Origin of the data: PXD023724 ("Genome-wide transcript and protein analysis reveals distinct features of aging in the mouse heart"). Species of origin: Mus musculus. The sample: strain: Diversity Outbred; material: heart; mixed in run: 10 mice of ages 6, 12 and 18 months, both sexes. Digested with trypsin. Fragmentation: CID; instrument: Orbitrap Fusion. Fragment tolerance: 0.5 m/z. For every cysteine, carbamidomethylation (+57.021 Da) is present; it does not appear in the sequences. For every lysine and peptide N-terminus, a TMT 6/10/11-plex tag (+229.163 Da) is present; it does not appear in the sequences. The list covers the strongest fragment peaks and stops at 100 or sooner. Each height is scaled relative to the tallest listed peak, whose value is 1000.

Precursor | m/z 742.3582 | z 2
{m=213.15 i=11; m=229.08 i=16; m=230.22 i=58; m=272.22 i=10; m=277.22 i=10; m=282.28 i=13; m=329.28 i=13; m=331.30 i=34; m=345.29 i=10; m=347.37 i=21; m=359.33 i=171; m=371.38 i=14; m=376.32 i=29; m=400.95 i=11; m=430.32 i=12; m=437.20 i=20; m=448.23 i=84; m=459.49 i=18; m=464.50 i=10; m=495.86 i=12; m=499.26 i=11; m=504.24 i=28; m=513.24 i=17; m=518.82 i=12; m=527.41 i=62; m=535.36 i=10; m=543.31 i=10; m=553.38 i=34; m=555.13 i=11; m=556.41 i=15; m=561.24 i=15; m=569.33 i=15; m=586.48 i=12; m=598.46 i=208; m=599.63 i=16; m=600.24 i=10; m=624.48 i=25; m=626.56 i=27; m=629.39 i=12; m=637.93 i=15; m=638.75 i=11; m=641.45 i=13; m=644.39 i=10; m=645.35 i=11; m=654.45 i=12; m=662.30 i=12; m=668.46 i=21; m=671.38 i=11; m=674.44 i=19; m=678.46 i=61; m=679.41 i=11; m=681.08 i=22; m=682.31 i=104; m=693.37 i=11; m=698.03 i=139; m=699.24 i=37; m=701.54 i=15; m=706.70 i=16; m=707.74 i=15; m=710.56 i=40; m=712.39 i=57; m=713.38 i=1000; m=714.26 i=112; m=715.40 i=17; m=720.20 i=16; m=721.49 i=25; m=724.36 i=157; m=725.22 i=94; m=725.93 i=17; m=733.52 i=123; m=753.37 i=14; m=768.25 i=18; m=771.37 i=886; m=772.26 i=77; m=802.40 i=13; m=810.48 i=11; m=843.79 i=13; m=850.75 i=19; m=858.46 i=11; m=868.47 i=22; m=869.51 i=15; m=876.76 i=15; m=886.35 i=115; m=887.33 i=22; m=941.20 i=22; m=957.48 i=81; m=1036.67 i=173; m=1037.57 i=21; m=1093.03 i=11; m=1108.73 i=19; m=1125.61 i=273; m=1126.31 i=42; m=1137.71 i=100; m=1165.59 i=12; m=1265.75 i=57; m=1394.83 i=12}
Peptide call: EPAADPPETQEA - 99%
Modifications: only the fixed ones | Share of listed intensity explained: 68% | Protein: Melanoma inhibitory activity protein 2 (Mia2, Q91ZV0) | Protein positions: 1385-1396 | Taxon: Mus musculus | Measured neutral mass: 1482.702 Da | Order not fixed by the main ion series: P2-A3, P6-E8, E11-A12
Fragment assignments: 331.30: a1, 347.37: y3, 359.33: b1, 448.23: y4, 527.41: b3, 598.46: b4, 599.63: b4 M+1, 713.38: b5, 714.26: b5 M+1, 733.52: prec-H2O++, 771.37: y7, 772.26: y7 M+1, 868.47: y8-H2O, 869.51: y8-H2O M+1, 886.35: y8, 887.33: y8 M+1, 957.48: y9, 1036.67: b8, 1037.57: b8 M+1, 1125.61: y11, 1137.71: b9, 1265.75: b10